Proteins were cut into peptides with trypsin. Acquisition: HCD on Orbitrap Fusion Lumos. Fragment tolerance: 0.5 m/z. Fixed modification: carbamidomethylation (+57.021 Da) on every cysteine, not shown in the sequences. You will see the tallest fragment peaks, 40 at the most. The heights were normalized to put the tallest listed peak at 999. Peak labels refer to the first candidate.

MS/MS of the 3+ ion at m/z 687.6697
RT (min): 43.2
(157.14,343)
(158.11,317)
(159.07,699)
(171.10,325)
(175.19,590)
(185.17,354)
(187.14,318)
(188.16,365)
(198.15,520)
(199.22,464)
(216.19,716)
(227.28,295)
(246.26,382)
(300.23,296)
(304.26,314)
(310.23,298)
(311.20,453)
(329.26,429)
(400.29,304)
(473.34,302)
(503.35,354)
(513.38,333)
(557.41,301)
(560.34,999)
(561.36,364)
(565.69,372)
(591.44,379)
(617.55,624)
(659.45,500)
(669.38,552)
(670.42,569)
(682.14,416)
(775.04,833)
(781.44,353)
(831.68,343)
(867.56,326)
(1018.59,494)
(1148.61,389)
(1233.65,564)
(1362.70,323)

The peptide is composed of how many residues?
17 residues in total.

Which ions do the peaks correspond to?
175.19 = y(1) +R | 304.26 = y(2) +E | 1018.59 = y(8) | 1233.65 = y(10) +SQ | 617.55 = y(10)(2+) | 1362.70 = y(11) +E | 775.04 = y(12)(2+) +W | 831.68 = y(13)(2+) +I | 216.19 = b(2) +NT | 329.26 = b(3) +I | 400.29 = b(4) +A | 513.38 = b(5) +I | 157.14 = y(1)-H2O | 198.15 = b(2)-H2O | 311.20 = b(3)-H2O | 188.16 = a(2) | 159.07 = imm. W

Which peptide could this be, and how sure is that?
NTIAIWESQAQEKEEER [99%]

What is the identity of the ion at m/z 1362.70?
The annotation at m/z 1362.70 is y(11), which stands for the last 11 residues (ESQAQEKEEER), charge 1+.

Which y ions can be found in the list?
y1, y2, y8, y10, y11, y12 and y13.

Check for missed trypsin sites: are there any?
1 altogether: after K13.

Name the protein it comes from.
Protein kinase A regulatory subunit (Tb11.02.2210, Q385V6), residues 160 to 176.